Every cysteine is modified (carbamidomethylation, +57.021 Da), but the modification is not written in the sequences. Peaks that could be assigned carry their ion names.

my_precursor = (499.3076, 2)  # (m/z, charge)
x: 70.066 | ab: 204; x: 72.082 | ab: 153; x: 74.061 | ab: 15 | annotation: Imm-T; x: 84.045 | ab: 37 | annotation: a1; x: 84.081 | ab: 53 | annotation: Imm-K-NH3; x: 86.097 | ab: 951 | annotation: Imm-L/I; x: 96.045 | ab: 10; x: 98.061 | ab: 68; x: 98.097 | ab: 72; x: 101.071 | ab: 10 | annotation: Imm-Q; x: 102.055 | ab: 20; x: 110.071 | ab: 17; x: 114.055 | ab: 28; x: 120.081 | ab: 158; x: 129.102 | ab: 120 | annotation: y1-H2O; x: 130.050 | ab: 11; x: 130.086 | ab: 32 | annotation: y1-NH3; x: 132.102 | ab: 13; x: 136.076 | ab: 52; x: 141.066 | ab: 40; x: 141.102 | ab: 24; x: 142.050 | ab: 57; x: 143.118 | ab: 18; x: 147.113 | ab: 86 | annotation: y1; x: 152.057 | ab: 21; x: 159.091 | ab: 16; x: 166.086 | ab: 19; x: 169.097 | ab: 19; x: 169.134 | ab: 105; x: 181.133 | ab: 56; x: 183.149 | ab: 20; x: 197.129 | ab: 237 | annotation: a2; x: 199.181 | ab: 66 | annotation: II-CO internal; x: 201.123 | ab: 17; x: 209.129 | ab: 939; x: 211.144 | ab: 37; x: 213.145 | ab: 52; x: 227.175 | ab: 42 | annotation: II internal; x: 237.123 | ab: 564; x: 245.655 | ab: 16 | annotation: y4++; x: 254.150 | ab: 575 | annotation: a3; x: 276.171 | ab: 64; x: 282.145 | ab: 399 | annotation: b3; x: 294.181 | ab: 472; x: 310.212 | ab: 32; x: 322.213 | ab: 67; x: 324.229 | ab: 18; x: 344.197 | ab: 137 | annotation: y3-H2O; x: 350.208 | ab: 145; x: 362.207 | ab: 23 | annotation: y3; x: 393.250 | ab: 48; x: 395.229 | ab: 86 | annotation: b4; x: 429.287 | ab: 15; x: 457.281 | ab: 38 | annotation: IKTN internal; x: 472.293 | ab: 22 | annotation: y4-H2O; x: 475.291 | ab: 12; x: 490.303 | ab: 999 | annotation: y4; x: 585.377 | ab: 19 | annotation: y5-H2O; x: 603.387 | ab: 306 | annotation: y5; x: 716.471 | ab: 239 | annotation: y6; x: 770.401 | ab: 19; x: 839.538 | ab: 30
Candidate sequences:
  (pyro)-QIGIIKTNK, probable
Mods: cyclisation to pyroglutamate on the N-terminus
Molecular formula: C45H80N12O13
Theoretical neutral mass: 996.5968 Da
Error: +3.9 ppm
Matched intensity: 55%
Measured neutral mass: 996.601 Da

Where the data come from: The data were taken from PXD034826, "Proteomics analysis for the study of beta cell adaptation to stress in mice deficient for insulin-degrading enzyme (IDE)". Sample origin: Mus musculus. Protease used: trypsin. The measurements were made on timsTOF. Fragment peaks have been charge-reduced to 1+ wherever their charge could be determined.